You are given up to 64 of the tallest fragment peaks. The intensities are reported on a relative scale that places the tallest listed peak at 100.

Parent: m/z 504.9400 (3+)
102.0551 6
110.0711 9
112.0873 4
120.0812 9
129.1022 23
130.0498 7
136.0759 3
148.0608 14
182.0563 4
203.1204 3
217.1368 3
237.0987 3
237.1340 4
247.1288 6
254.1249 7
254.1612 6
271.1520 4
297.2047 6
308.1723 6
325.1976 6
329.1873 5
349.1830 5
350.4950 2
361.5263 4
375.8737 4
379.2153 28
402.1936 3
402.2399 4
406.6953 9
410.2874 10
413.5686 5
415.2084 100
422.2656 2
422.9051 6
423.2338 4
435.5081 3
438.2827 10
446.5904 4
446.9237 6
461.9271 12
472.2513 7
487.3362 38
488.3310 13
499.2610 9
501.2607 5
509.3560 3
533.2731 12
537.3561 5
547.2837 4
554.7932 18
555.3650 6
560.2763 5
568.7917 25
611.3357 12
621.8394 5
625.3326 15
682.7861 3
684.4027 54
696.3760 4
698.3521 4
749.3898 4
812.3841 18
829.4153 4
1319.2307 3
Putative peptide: NRMVRGDPRAIVE
Est. probability: 99%
Other contenders: none in contention
Molecular formula: C62H109N23O19S | Calculated monoisotopic mass: 1511.7991 Da | Precursor mass error: -0.6 ppm | Bond coverage: 7 of 12 | From protein: Serrate RNA effector molecule homolog (SRRT, Q9BXP5) | Residues: 851-863 | Species: Homo sapiens | Measured neutral mass: 1511.798 Da
Interpreted peaks: {"102.0551": "imm. E", "112.0873": "imm. R-NH3", "130.0498": "y(1)-H2O+", "148.0608": "y(1)+", "247.1288": "y(2)+", "254.1249": "b(2)-NH3+", "254.1612": "internal-PR", "271.1520": "b(2)+", "325.1976": "internal-PRA", "329.1873": "b(5)++", "349.1830": "b(6)-NH3++", "402.1936": "b(3)+", "406.6953": "b(7)-NH3++", "415.2084": "b(7)++", "438.2827": "internal-PRAI", "499.2610": "precursor-NH3+++", "501.2607": "b(4)+", "533.2731": "b(9)-NH3++", "537.3561": "internal-PRAIV", "568.7917": "b(10)-NH3++", "621.8394": "y(11)++", "625.3326": "b(11)-NH3++", "684.4027": "y(6)+", "696.3760": "b(6)-H2O+", "812.3841": "b(7)-NH3+", "829.4153": "b(7)+"}

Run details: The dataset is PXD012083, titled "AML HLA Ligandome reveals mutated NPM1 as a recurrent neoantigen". The sample analysed here came from Homo sapiens. Sample conditions: material: peripheral blood mononuclear cells; clinical group: acute myeloid leukemia; extract: HLA-bound peptides (immunoprecipitation). There was no protease digestion in this experiment. The fragmentation method was HCD.